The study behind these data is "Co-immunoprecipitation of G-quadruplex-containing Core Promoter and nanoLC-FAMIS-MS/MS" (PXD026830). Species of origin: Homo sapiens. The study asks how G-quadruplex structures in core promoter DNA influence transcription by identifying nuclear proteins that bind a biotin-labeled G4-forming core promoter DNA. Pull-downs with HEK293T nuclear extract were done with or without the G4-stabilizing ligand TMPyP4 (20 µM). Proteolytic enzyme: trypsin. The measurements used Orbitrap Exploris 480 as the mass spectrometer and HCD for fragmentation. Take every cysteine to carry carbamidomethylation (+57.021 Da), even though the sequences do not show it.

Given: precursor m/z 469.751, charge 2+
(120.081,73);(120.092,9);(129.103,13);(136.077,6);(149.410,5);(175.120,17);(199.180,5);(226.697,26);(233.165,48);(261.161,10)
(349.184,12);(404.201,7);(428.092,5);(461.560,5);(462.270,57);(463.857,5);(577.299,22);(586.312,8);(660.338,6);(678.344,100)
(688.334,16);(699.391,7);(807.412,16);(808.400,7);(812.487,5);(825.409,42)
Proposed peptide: IFTDLSSR
How sure: 99%
Modified residues: none | Elemental formula: C41H67N11O14 | Explained intensity: 77% | Bond coverage: 6 of 7 | Species: Homo sapiens | Residues the ladder does not order: none
Assignments:
175.120,y1
349.184,y3
462.270,y4
577.299,y5
678.344,y6
825.409,y7
261.161,b2
660.338,y6-H2O
807.412,y7-H2O
404.201,y7-H2O++
233.165,a2
120.081,imm. F